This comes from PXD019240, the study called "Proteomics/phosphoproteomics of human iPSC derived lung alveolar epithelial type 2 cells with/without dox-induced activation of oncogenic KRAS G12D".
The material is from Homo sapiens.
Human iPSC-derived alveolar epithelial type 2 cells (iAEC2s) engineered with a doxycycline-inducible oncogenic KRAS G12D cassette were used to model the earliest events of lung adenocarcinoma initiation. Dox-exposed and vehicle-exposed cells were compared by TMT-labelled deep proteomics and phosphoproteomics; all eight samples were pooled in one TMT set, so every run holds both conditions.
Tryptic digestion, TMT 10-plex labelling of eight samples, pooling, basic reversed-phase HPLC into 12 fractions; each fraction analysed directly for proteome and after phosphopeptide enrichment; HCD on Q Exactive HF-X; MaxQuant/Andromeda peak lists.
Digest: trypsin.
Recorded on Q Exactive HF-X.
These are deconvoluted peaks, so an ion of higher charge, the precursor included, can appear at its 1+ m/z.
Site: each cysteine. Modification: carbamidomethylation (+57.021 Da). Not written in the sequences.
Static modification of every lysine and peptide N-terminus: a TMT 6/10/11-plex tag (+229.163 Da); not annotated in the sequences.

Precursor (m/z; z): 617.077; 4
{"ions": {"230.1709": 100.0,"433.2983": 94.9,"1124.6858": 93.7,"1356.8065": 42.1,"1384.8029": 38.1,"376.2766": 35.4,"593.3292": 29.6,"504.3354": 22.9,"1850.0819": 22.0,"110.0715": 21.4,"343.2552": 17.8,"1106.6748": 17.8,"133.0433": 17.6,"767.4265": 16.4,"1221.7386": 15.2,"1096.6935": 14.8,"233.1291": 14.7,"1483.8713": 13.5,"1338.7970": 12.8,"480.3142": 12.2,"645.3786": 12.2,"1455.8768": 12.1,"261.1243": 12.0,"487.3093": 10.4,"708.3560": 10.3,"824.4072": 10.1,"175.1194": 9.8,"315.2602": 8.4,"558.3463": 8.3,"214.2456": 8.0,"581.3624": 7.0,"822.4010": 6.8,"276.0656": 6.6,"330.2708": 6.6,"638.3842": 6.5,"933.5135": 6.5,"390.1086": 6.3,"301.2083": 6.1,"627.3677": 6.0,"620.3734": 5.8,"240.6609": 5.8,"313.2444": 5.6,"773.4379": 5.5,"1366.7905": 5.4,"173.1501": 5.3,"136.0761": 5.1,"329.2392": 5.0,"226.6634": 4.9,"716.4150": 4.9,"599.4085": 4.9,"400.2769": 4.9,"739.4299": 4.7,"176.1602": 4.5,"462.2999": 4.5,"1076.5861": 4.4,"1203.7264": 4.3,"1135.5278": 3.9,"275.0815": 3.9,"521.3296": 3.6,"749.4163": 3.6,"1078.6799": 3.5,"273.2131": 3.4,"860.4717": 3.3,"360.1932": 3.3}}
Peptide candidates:
#1 IHTGEKPYVCNDCGK 0.99
Mods: only the fixed ones | Share of listed intensity explained: 80% | Bond coverage: 14 of 14 | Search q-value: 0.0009 | Organism: Homo sapiens | Neutral mass: 2464.279 Da | Stretches of unproven order: none
Marked peaks:
110.0715 → H immonium
133.0433 → C(cam) immonium
136.0761 → Y immonium
230.1709 → cleaved tag
233.1291 → int(PY-CO)
240.6609 → b2(2+)
261.1243 → int(PY)
275.0815 → int(CN)
276.0656 → int(DC)
315.2602 → a1
343.2552 → b1
360.1932 → int(PYV)
376.2766 → y1
390.1086 → int(CND)
433.2983 → y2
462.2999 → b2-H2O
480.3142 → b2
487.3093 → int(EK)
581.3624 → b3
593.3292 → y3
620.3734 → b4-H2O
638.3842 → b4
645.3786 → int(TGEK)
708.3560 → y4
739.4299 → a5
749.4163 → b5-H2O
767.4265 → b5
822.4010 → y5
1096.6935 → a6
1106.6748 → b6-H2O
1124.6858 → b6
1203.7264 → b7-H2O
1221.7386 → b7
1356.8065 → a8
1366.7905 → b8-H2O
1384.8029 → b8
1455.8768 → a9
1483.8713 → b9